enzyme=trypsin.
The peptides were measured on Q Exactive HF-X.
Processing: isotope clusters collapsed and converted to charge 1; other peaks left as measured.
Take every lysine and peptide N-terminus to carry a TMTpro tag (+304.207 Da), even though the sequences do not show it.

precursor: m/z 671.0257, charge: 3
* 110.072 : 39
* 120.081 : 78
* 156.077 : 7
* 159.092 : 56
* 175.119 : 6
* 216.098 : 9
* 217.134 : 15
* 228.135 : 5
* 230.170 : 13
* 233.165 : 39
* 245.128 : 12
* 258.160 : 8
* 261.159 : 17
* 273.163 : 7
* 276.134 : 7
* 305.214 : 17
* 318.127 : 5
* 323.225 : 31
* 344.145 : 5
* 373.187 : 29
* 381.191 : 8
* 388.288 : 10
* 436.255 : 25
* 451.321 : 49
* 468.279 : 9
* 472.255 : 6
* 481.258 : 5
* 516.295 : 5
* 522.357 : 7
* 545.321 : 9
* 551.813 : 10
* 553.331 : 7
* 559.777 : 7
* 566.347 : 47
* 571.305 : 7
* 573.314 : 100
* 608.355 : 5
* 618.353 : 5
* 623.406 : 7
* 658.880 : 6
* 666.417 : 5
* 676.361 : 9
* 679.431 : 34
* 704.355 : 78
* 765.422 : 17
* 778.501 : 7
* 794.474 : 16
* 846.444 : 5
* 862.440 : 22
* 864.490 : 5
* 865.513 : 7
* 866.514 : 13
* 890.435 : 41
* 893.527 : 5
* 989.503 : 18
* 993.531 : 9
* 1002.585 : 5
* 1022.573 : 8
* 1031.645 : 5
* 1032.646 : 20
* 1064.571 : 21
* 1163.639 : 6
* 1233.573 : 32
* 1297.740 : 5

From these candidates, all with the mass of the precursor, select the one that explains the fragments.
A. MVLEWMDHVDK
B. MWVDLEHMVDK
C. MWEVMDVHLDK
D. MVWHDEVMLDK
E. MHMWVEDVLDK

Result: E, MHMWVEDVLDK.

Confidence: 99%
What each peak is:
573.31: b2
704.36: b3
159.09: immonium W
451.32: y1
566.35: y2
890.44: b4
110.07: immonium H
679.43: y3
1233.57: b7
436.26: b1
862.44: a4
989.50: b5
305.21: whole tag
545.32: a2
676.36: a3
1022.57: y6
778.50: y4
559.78: b6 2+
318.13: int(MW)
893.53: y5
344.15: int(VED)